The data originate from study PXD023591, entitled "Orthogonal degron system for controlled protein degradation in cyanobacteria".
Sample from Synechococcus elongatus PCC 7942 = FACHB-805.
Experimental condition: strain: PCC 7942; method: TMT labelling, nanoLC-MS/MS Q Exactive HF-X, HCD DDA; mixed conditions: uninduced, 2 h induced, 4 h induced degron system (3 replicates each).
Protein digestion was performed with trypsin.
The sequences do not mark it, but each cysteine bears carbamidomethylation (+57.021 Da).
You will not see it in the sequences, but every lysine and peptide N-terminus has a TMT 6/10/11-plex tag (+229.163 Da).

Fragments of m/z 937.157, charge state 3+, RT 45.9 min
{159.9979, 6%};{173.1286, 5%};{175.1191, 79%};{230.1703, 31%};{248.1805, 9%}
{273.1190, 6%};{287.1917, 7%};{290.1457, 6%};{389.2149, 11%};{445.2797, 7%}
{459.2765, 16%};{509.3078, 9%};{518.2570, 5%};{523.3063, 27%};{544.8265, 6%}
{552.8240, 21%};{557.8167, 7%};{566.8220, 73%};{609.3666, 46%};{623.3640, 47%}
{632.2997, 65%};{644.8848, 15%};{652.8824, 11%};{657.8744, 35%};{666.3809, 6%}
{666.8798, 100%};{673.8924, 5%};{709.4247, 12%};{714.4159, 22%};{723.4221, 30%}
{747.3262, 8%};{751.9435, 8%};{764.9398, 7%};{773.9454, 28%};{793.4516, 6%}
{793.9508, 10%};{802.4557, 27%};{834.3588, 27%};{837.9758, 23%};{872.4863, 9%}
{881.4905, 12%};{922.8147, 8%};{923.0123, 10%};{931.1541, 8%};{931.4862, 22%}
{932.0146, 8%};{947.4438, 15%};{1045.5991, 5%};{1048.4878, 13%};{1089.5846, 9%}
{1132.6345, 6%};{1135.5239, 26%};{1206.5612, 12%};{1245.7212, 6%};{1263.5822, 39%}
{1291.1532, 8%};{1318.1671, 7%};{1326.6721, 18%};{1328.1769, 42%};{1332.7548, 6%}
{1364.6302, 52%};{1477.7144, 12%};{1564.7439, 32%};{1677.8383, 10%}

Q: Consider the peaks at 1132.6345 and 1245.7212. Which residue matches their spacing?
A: The residue mass of leucine or isoleucine (L/I) is 113.0841, which matches the gap of 113.0867.

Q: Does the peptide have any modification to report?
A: The answer is no.

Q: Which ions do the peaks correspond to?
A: 175.1191 -> y1, 290.1457 -> y2, 389.2149 -> y3, 518.2570 -> y4, 632.2997 -> y5, 747.3262 -> y6, 834.3588 -> y7, 947.4438 -> y8, 1048.4878 -> y9, 1135.5239 -> y10, 1206.5612 -> y11, 1263.5822 -> y12, 1364.6302 -> y13, 1477.7144 -> y14, 1564.7439 -> y15, 1677.8383 -> y16, 287.1917 -> b1, 459.2765 -> b5^2+, 1045.5991 -> b6, 523.3063 -> b6^2+, 1132.6345 -> b7, 566.8220 -> b7^2+, 1245.7212 -> b8, 623.3640 -> b8^2+, 1332.7548 -> b9, 666.8798 -> b9^2+, 723.4221 -> b10^2+, 773.9454 -> b11^2+, 802.4557 -> b12^2+, 837.9758 -> b13^2+, 881.4905 -> b14^2+, 932.0146 -> b15^2+, 1089.5846 -> b18^2+, 1318.1671 -> b22^2+, 273.1190 -> y2-17, 557.8167 -> b7-18^2+, 657.8744 -> b9-18^2+, 714.4159 -> b10-18^2+, 764.9398 -> b11-18^2+, 793.4516 -> b12-18^2+, 793.9508 -> b12-17^2+, 872.4863 -> b14-18^2+, 923.0123 -> b15-18^2+, 931.1541 -> precursor-18^3+, 931.4862 -> precursor-17^3+, 230.1703 -> cleaved tag

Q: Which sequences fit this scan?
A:
1. GSGKEQSISITGASTLSDNEVDR (prob. 99%)

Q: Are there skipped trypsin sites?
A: Cleavage was missed after K4, for a total of 1.